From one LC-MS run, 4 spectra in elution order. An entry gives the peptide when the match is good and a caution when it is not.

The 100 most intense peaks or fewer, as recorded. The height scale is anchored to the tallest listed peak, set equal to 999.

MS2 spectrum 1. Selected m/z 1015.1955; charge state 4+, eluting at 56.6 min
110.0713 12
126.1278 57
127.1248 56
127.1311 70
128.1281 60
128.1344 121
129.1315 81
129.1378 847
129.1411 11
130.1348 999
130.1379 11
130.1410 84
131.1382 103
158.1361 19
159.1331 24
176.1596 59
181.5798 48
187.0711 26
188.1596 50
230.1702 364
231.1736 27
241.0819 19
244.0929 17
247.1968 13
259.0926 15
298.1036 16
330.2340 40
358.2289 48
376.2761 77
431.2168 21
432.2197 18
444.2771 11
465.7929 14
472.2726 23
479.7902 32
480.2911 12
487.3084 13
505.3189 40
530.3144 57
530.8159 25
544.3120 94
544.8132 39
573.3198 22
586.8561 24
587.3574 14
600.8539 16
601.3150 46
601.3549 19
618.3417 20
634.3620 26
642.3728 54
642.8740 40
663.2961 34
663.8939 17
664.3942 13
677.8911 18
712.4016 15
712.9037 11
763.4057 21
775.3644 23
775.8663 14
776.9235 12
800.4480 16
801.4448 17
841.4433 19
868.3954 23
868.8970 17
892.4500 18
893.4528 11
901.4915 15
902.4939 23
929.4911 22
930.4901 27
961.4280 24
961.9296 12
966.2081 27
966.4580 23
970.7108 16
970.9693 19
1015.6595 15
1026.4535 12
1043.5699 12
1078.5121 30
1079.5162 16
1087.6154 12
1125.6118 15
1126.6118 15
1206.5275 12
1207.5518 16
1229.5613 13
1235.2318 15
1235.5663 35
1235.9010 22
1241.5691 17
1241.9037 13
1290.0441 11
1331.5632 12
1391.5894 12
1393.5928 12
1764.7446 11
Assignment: [TMT6plex]-QNEK[TMT6plex]EIT[Phospho]AS[Phospho]EEEEGEGEGEREGEEEEEK[TMT6plex] with an M+1 precursor
Confidence: firm, 99%
Also possible: nothing close
Ion assignments:
126.1278: tag reporter
127.1248: tag reporter
127.1311: tag reporter
128.1281: tag reporter
128.1344: tag reporter
129.1315: tag reporter
129.1378: tag reporter
129.1411: tag reporter
130.1348: tag reporter
130.1379: tag reporter
130.1410: tag reporter
131.1382: tag reporter
230.1702: whole tag
231.1736: whole tag iso1
244.0929: GEG internal
330.2340: a1
358.2289: b1
376.2761: y1
444.2771: a2
472.2726: b2
479.7902: b4 2+
480.2911: b4 2+ iso1
487.3084: y2-H2O
505.3189: y2
544.3120: b5 2+
544.8132: b5 2+ iso1
573.3198: a3
600.8539: b6 2+
601.3150: b3
601.3549: NEK[TMT6plex] internal
634.3620: y3
642.3728: b7-H3PO4 2+
642.8740: b7-H3PO4 2+ iso1
677.8911: b8-H3PO4 2+
763.4057: y4
775.3644: y11 2+
775.8663: y11 2+ iso1
868.3954: y13 2+
868.8970: y13 2+ iso1
892.4500: y5
893.4528: y5 iso1
961.4280: y15 2+
961.9296: y15 2+ iso1
1078.5121: y7
1079.5162: y7 iso1
1087.6154: b5
1207.5518: y8

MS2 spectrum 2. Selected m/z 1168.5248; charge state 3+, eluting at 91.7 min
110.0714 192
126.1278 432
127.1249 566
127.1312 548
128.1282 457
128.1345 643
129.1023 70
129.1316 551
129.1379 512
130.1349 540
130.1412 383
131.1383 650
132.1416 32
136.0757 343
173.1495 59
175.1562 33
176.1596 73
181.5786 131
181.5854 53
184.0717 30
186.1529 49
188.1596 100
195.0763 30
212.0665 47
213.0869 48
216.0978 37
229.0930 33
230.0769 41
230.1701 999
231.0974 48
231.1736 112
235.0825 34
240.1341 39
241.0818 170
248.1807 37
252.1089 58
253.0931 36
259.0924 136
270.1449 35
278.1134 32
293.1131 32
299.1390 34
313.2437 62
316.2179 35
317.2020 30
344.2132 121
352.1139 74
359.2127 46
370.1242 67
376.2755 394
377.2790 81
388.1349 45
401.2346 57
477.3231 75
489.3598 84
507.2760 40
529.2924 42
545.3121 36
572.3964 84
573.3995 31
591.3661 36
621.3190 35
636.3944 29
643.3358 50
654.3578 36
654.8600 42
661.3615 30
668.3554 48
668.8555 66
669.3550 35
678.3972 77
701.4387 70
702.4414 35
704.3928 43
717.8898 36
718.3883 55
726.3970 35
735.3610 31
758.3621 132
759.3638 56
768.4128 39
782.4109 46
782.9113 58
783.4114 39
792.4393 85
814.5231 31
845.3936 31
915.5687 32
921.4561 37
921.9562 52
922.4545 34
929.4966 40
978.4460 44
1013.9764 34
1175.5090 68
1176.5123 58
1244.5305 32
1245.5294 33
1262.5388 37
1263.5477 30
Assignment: [TMT6plex]-GNQNDSTNDSIYNTSSNNSSNT[Phospho]LEM[Oxidation]LK[TMT6plex] with an M+1 precursor
Confidence: speculative, 20%
Also possible: [TMT6plex]-GNQNDSTNDSIYNTSSNNSS[Phospho]NTLEM[Oxidation]LK[TMT6plex] with an M+1 precursor - speculative, 20%; [TMT6plex]-GNQNDSTNDSIYNTSSNNS[Phospho]SNTLEM[Oxidation]LK[TMT6plex] with an M+1 precursor - speculative, 15%; [TMT6plex]-GNQNDSTNDSIY[Phospho]NTSSNNSSNTLEM[Oxidation]LK[TMT6plex] with an M+1 precursor - speculative, 10%; something unlisted - speculative, 35%
Ion assignments (first sequence):
126.1278: tag reporter
127.1249: tag reporter
127.1312: tag reporter
128.1282: tag reporter
128.1345: tag reporter
129.1316: tag reporter
129.1379: tag reporter
130.1349: tag reporter
130.1412: tag reporter
131.1383: tag reporter
132.1416: tag reporter iso1
136.0757: imm Y
230.1701: whole tag
231.1736: whole tag iso1
376.2755: y1
377.2790: y1 iso1
401.2346: b2
489.3598: y2
529.2924: b3
572.3964: y3-CH4SO
573.3995: y3-CH4SO iso1
636.3944: y3
643.3358: b4
701.4387: y4-CH4SO
702.4414: y4-CH4SO iso1
758.3621: b5
759.3638: b5 iso1
814.5231: y5-CH4SO
845.3936: b6
1175.5090: b9
1176.5123: b9 iso1
1244.5305: b10-H2O
1245.5294: b10-H2O iso1
1262.5388: b10
1263.5477: b10 iso1

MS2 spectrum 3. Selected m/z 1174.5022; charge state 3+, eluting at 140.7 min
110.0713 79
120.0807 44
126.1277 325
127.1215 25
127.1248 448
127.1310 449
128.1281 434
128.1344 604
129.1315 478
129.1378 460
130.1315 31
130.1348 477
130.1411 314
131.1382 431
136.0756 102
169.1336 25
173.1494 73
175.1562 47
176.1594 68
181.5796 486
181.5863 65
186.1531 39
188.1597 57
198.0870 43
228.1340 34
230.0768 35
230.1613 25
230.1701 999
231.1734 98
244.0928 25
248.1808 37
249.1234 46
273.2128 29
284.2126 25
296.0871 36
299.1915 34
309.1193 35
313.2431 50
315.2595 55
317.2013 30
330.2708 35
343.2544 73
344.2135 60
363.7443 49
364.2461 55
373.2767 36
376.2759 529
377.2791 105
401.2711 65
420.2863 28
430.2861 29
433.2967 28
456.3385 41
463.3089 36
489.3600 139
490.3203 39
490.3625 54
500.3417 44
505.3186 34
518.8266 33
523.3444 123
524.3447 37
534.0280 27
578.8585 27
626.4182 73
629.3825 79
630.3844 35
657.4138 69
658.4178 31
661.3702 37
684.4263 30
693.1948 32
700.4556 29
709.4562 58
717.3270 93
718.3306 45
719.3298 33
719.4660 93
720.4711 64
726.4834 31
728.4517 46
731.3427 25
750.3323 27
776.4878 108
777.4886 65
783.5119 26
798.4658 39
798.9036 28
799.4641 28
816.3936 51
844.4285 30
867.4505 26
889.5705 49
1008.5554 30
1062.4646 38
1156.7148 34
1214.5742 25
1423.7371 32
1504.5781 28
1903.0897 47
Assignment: [TMT6plex]-ILNNNLEDS[Phospho]NTIS[Phospho]DDDDAS[Phospho]S[Phospho]LPPRK[TMT6plex]
Confidence: speculative, 20%
Also possible: [TMT6plex]-ILNNNLEDS[Phospho]NT[Phospho]IS[Phospho]DDDDAS[Phospho]SLPPRK[TMT6plex] - speculative, 10%; [TMT6plex]-ILNNNLEDS[Phospho]NT[Phospho]ISDDDDAS[Phospho]S[Phospho]LPPRK[TMT6plex] - speculative, 10%; [TMT6plex]-ILNNNLEDS[Phospho]NT[Phospho]IS[Phospho]DDDDASS[Phospho]LPPRK[TMT6plex] - speculative, 10%; something unlisted - tentative, 50%
Ion assignments (first sequence):
126.1277: tag reporter
127.1215: tag reporter
127.1248: tag reporter
127.1310: tag reporter
128.1281: tag reporter
128.1344: tag reporter
129.1315: tag reporter
129.1378: tag reporter
130.1315: tag reporter
130.1348: tag reporter
130.1411: tag reporter
131.1382: tag reporter
230.1701: whole tag
231.1734: whole tag iso1
315.2595: a1
343.2544: b1
363.7443: y4 2+
376.2759: y1
377.2791: y1 iso1
420.2863: y5 2+
456.3385: b2
684.4263: b4
709.4562: y4-NH3
726.4834: y4
798.4658: b5
799.4641: b5 iso1

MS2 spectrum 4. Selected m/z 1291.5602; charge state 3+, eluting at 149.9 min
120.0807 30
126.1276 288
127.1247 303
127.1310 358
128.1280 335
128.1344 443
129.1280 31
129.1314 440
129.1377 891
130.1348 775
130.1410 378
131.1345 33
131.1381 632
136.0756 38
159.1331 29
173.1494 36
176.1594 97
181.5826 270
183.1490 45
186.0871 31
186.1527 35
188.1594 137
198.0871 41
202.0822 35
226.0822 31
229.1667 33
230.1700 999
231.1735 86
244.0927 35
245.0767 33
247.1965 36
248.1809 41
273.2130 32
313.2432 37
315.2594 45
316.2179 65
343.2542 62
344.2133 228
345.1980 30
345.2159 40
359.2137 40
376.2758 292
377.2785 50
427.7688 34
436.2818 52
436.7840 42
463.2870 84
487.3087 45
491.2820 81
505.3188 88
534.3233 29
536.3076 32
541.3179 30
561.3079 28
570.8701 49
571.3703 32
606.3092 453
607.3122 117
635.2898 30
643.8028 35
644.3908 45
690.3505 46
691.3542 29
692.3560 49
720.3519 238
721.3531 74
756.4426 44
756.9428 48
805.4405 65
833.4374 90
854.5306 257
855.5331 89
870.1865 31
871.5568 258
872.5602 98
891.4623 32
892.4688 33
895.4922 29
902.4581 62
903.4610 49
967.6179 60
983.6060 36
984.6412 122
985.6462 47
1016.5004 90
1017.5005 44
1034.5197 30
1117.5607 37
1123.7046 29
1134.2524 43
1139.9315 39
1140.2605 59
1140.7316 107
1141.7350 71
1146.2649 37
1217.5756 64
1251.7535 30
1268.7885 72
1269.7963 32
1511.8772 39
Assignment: [TMT6plex]-NFDNLS[Phospho]NSNS[Phospho]QIT[Phospho]EM[Oxidation]T[Phospho]NEQGVIPLREK[TMT6plex]
Confidence: tentative, 40%
Also possible: [TMT6plex]-NFDNLSNS[Phospho]NS[Phospho]QIT[Phospho]EM[Oxidation]T[Phospho]NEQGVIPLREK[TMT6plex] - speculative, 30%; [TMT6plex]-NFDNLS[Phospho]NS[Phospho]NS[Phospho]QIT[Phospho]EM[Oxidation]TNEQGVIPLREK[TMT6plex] - speculative, 15%; [TMT6plex]-NFDNLS[Phospho]NS[Phospho]NS[Phospho]QITEM[Oxidation]T[Phospho]NEQGVIPLREK[TMT6plex] - speculative, 10%
Ion assignments (first sequence):
120.0807: imm F
126.1276: tag reporter
127.1247: tag reporter
127.1310: tag reporter
128.1280: tag reporter
128.1344: tag reporter
129.1280: tag reporter
129.1314: tag reporter
129.1377: tag reporter
130.1348: tag reporter
130.1410: tag reporter
131.1345: tag reporter
131.1381: tag reporter
186.0871: QG internal
202.0822: NS internal
226.0822: NE-H2O internal
230.1700: whole tag
231.1735: whole tag iso1
244.0927: NE internal
316.2179: a1
344.2133: b1
345.2159: b1 iso1
376.2758: y1
377.2785: y1 iso1
427.7688: y5-NH3 2+
436.2818: y5 2+
436.7840: y5 2+ iso1
463.2870: a2
487.3087: y2-H2O
491.2820: b2
505.3188: y2
570.8701: y8 2+
571.3703: y8 2+ iso1
606.3092: b3
607.3122: b3 iso1
644.3908: y3-NH3
692.3560: a4
720.3519: b4
721.3531: b4 iso1
756.4426: y11 2+
756.9428: y11 2+ iso1
805.4405: a5
833.4374: b5
854.5306: y5-NH3
855.5331: y5-NH3 iso1
871.5568: y5
872.5602: y5 iso1
902.4581: b6-H3PO4
903.4610: b6-H3PO4 iso1
967.6179: y6-NH3
984.6412: y6
985.6462: y6 iso1
1016.5004: b7-H3PO4
1017.5005: b7-H3PO4 iso1
1123.7046: y8-NH3
1140.7316: y8
1141.7350: y8 iso1
1217.5756: b9-H3PO4
1251.7535: y9-NH3
1268.7885: y9
1269.7963: y9 iso1
1511.8772: y11

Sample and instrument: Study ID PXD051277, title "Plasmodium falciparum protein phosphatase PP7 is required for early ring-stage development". Taxonomy: Plasmodium falciparum 3D7. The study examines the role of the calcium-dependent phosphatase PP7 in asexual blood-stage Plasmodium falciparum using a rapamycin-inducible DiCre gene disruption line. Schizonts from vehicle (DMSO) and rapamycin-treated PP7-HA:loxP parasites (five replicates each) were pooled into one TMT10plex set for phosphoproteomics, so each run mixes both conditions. Sample details: strain: 3D7 DiCre PP7-HA:loxP; material: schizonts (saponin-lysed parasite pellet); medium: RPMI 1640 with Albumax II in human erythrocytes; extract: SMOAC phosphopeptide enrichment, basic reversed-phase fractionation; tmt channels: vehicle (DMSO) vs rapamycin-induced PP7 disruption, 5 each; fraction: fraction 4. Digestion protease: trypsin. Instrument: Orbitrap Eclipse (fragmentation by HCD).